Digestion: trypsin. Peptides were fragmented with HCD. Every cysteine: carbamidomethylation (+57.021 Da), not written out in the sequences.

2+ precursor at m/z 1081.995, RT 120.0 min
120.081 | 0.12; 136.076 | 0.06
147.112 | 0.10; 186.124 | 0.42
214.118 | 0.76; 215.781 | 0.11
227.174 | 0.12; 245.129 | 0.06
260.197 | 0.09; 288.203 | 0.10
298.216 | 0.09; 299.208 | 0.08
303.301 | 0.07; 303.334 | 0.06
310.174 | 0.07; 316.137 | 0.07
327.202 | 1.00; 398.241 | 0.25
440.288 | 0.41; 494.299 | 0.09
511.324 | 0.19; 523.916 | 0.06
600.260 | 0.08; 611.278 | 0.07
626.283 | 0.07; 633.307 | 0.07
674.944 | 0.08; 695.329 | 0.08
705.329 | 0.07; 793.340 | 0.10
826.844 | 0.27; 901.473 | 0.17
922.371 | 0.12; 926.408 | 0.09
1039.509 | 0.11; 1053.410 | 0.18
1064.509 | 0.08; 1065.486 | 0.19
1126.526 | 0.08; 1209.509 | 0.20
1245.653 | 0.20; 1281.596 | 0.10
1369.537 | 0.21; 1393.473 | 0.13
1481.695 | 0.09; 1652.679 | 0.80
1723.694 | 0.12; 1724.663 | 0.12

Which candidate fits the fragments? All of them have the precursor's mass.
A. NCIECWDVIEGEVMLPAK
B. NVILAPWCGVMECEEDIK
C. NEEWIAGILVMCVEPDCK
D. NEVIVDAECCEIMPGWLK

B, i.e. NVILAPWCGVMECEEDIK.

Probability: 99%
Peak labels: 147.11 is y1, 186.12 is a2, 214.12 is b2, 227.17 is internal IL, 260.20 is y2, 299.21 is a3, 310.17 is b3-NH3, 327.20 is b3, 440.29 is b4, 494.30 is b5-NH3, 511.32 is b5, 600.26 is internal PWCGV, 633.31 is y5, 793.34 is y6, 826.84 is y13++, 922.37 is y7, 1053.41 is y8, 1209.51 is y10, 1369.54 is y11, 1652.68 is y13, 1723.69 is y14